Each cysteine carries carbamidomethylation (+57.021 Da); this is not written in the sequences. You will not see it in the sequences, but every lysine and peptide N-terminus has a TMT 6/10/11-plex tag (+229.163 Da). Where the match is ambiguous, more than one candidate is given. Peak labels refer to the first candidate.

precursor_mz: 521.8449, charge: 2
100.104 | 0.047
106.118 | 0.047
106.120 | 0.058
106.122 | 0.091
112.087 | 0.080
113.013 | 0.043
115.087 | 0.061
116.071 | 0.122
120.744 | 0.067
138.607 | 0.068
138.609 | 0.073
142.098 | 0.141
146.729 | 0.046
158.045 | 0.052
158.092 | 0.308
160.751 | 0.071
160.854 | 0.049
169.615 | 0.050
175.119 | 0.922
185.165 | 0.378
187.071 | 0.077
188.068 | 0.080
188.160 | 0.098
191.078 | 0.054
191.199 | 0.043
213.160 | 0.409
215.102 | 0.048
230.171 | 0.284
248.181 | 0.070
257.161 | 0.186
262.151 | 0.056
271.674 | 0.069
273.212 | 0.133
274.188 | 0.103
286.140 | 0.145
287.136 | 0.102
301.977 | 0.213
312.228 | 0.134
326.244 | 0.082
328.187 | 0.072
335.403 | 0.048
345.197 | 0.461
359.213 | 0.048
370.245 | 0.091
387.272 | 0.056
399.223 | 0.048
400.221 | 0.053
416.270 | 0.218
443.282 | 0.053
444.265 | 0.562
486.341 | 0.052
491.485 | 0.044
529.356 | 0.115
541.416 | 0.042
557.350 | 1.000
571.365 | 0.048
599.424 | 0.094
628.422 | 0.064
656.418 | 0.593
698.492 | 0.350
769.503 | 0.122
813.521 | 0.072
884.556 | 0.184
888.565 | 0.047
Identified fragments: R-17 immonium 112.087, y(1)-17 158.092, y(1) 175.119, int(VI-28) 185.165, int(VI) 213.160, tag ion 230.171, y(2)-17 257.161, y(2) 274.188, int(VIV) 312.228, int(IVL) 326.244, b(1) 345.197, y(3)-17 370.245, y(3) 387.272, a(2) 416.270, b(2) 444.265, y(4) 486.341, a(3) 529.356, b(3) 557.350, y(5) 599.424, a(4) 628.422, b(4) 656.418, y(6) 698.492, b(5) 769.503
Putative IDs: {"DVIVLVR": "confident, 99%"}
Mods: only the fixed ones | Mass error: +0.3 ppm | Matched intensity: 69% | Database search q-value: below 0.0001 | Precursor neutral mass: 1041.675 Da | Order not shown by the fragments: none

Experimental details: The biological source of the sample is Drosophila melanogaster. Digestion of the proteins employed trypsin. Tandem mass spectra were obtained by HCD.